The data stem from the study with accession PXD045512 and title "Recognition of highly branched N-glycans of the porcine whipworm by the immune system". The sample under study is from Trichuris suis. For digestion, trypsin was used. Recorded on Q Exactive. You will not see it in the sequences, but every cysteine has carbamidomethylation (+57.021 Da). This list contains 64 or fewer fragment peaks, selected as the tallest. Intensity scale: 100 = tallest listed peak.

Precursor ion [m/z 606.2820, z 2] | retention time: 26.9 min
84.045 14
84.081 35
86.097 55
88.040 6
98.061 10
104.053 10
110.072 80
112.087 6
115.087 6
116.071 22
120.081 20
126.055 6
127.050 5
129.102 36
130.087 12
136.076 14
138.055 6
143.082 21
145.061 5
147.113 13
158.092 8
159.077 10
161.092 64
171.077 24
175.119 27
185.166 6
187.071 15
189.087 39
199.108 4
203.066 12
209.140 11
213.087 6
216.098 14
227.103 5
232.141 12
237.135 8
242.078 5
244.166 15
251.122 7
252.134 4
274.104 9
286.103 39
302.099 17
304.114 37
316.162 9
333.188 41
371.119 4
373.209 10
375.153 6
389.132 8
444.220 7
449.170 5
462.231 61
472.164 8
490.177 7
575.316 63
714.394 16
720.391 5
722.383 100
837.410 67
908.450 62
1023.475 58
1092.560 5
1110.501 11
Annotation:
84.05: imm(E-H2O)
86.10: imm(L/I)
88.04: imm(D)
112.09: imm(R-NH3)
120.08: imm(F)
158.09: y(1)-NH3
159.08: internal TG
161.09: a(2)
171.08: b(2)-H2O
175.12: y(1)
187.07: internal DA
189.09: b(2)
203.07: internal SD
232.14: y(2)
274.10: internal SDA
286.10: b(3)-H2O
302.10: internal DAD
304.11: b(3)
316.16: y(3)-NH3
333.19: y(3)
375.15: b(4)
389.13: internal SDAD
444.22: y(4)-H2O
449.17: internal DADF
462.23: y(4)
472.16: b(5)-H2O
490.18: b(5)
575.32: y(5)
722.38: y(6)
837.41: y(7)
908.45: y(8)
1023.48: y(9)
1110.50: y(10)
Leading candidate: TSDADFIETGR, 99%
Modified residues: none | Formula: C50H78N14O21 | Calculated monoisotopic mass: 1210.5466 Da | Precursor mass error: +2.4 ppm | Cleavages seen: 10 of 10 | Protein's organism: Trichuris suis | Order taken from the database: none